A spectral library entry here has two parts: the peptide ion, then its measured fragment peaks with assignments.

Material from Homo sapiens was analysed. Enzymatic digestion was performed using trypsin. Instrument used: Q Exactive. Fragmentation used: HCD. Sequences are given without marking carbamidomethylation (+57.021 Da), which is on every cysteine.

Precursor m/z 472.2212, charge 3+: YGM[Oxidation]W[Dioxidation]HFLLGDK
110.071 | 5 "immonium H"; 119.049 | 11; 120.081 | 13 "immonium F"; 124.039 | 3; 129.102 | 13 "y1-H2O"; 130.086 | 11 "y1-NH3"; 136.075 | 100 "immonium Y"; 141.066 | 2; 147.044 | 12; 147.113 | 13 "y1";
148.075 | 2; 158.092 | 2; 174.055 | 3; 175.119 | 1; 188.037 | 2; 193.097 | 2 "a2"; 199.180 | 2; 221.092 | 3 "b2"; 226.118 | 3; 233.165 | 2 "int(FL-CO)";
244.129 | 1 "y2-H2O"; 261.160 | 2 "int(FL)"; 262.139 | 6 "y2"; 304.162 | 1; 319.161 | 19 "y3"; 328.141 | 1 "int(W[Dioxidation]H-CO)"; 348.134 | 2; 356.135 | 1 "int(W[Dioxidation]H)"; 362.130 | 2 "b5++"; 415.232 | 2 "y7++";
421.667 | 2; 432.245 | 14 "y4"; 468.198 | 2; 478.211 | 2; 496.195 | 1; 515.753 | 2 "y8-NH3++"; 524.265 | 2 "y8++"; 532.197 | 3; 545.329 | 8 "y5"; 560.192 | 2 "int(GM[Oxidation]W[Dioxidation]H)";
565.785 | 2; 594.295 | 18 "y10-CH4SO++"; 615.268 | 2; 617.291 | 1 "y10-H2O++"; 626.294 | 9 "y10++"; 643.262 | 3; 679.265 | 2; 692.396 | 9 "y6"; 695.261 | 2 "a5"; 707.259 | 3;
723.252 | 3 "b5"; 728.350 | 2; 756.343 | 5; 792.349 | 2; 820.343 | 4; 829.455 | 6 "y7"; 869.428 | 3; 870.337 | 1; 870.421 | 2; 933.427 | 2;
1030.495 | 1 "y8-NH3"; 1041.478 | 2; 1047.522 | 2 "y8"; 1105.476 | 1
Reliability: 90%

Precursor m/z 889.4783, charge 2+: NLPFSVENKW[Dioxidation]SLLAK
120.081 | 3 "immonium F"; 129.102 | 12 "y1-H2O"; 130.086 | 5 "y1-NH3"; 141.102 | 2; 147.113 | 12 "y1"; 155.118 | 6; 183.113 | 8; 200.139 | 60 "a2"; 217.134 | 18 "int(PF-CO)"; 218.150 | 18 "y2";
228.134 | 13 "b2"; 245.128 | 14 "int(PF)"; 314.150 | 7 "int(PFS-H2O)"; 325.187 | 11 "b3"; 331.234 | 8 "y3"; 332.160 | 15 "int(PFS)"; 385.223 | 2; 403.234 | 3; 413.218 | 7; 431.229 | 3 "int(PFSV)";
444.317 | 2 "y4"; 497.318 | 3; 531.350 | 4 "y5"; 532.278 | 2 "int(W[Dioxidation]SLL)"; 554.258 | 2; 560.271 | 6 "int(PFSVE)"; 596.803 | 4; 644.842 | 2 "y11-H2O++"; 653.345 | 3; 653.853 | 13 "y11++";
674.313 | 3 "int(PFSVEN)"; 727.387 | 9 "y12++"; 732.389 | 5 "y6-NH3"; 749.418 | 6 "y6"; 766.909 | 7 "y13-H2O++"; 767.406 | 9 "y13-NH3++"; 774.414 | 3; 775.912 | 100 "y13++"; 802.408 | 4; 832.455 | 4 "y14++";
837.448 | 4; 845.454 | 2; 857.990 | 2; 877.513 | 5 "y7"; 880.967 | 3 "precursor-NH3++"; 974.505 | 2; 991.556 | 14 "y8"; 1089.570 | 2; 1102.591 | 3 "y9-H2O"; 1107.511 | 3;
1120.599 | 24 "y9"; 1160.594 | 2; 1202.577 | 3; 1219.669 | 11 "y10"; 1220.600 | 5; 1288.685 | 2 "y11-H2O"; 1289.676 | 2 "y11-NH3"; 1306.699 | 23 "y11"; 1316.653 | 2; 1333.679 | 9;
1404.714 | 6; 1453.768 | 9 "y12"; 1532.814 | 3 "y13-H2O"; 1550.820 | 33 "y13"
Reliability: 90%